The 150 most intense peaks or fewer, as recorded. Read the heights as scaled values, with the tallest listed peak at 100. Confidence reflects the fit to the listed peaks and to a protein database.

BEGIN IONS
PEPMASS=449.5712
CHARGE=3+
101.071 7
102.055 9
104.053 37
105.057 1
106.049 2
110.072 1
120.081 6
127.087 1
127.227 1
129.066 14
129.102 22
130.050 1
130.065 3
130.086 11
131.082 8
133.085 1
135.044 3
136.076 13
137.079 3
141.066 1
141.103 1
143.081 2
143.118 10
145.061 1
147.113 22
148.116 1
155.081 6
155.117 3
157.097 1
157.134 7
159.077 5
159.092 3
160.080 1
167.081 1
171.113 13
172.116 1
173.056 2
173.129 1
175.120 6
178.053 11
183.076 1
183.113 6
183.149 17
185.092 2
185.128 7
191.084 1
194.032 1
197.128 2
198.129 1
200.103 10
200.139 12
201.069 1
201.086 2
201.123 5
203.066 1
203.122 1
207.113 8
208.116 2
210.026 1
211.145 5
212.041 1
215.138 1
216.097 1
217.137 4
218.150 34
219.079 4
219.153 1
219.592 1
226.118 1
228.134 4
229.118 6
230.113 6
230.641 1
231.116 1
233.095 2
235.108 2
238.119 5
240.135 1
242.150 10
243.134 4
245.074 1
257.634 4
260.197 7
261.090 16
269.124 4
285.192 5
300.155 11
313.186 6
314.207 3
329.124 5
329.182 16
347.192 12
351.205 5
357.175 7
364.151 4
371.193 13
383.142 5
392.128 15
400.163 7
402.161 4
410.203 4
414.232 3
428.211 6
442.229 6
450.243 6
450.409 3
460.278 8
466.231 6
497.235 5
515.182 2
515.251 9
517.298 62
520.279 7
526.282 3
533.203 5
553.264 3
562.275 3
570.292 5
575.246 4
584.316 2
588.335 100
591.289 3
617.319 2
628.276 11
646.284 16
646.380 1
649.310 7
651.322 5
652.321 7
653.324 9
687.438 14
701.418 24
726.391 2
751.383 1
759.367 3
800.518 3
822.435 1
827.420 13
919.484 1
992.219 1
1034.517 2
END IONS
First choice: AGALDSMIAGLEAK (confidence 99%)
Modifications: none
Chemical formula: C57H99N15O20S
Calculated monoisotopic mass: 1345.6912 Da
Precursor error: +0.5 ppm
Protein match: J domain-containing protein (NEMVEDRAFT_v1g184512, A7S1H0)
Order not fixed by the main ion series: A1-G2, S6-M7
Peaks accounted for:
101.071 → a2
102.055 → imm E
104.053 → imm M
105.057 → imm M isotope
129.066 → b2
129.102 → y1-H2O
130.086 → y1-NH3
143.118 → GL-CO internal
147.113 → y1
148.116 → y1 isotope
157.134 → AL-CO internal
171.113 → GL internal
172.116 → GL internal isotope
183.076 → EA-H2O internal
185.128 → AL internal
191.084 → SM-CO internal
200.103 → b3
200.139 → y2-H2O
201.069 → SM-H2O internal
201.086 → EA internal
201.123 → y2-NH3
203.066 → DS internal
215.138 → LE-CO internal
218.150 → y2
219.079 → SM internal
219.153 → y2 isotope
229.118 → LD internal
230.641 → y4²⁺
242.150 → GAL internal
243.134 → LE internal
285.192 → a4
300.155 → ALD internal
313.186 → b4
329.182 → y3-H2O
347.192 → y3
357.175 → GALD internal
371.193 → AGLE internal
410.203 → b5-H2O
428.211 → b5
460.278 → y4
497.235 → b6-H2O
517.298 → y5
588.335 → y6
628.276 → b7-H2O
646.284 → b7
701.418 → y7
759.367 → b8
919.484 → y9
1034.517 → y10

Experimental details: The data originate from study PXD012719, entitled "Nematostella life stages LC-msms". This sample is of Nematostella vectensis origin. Protein cleavage by trypsin. Mass spectrometer: Q Exactive. Multiply charged fragments may be listed at their singly charged m/z, since the data were charge-deconvoluted.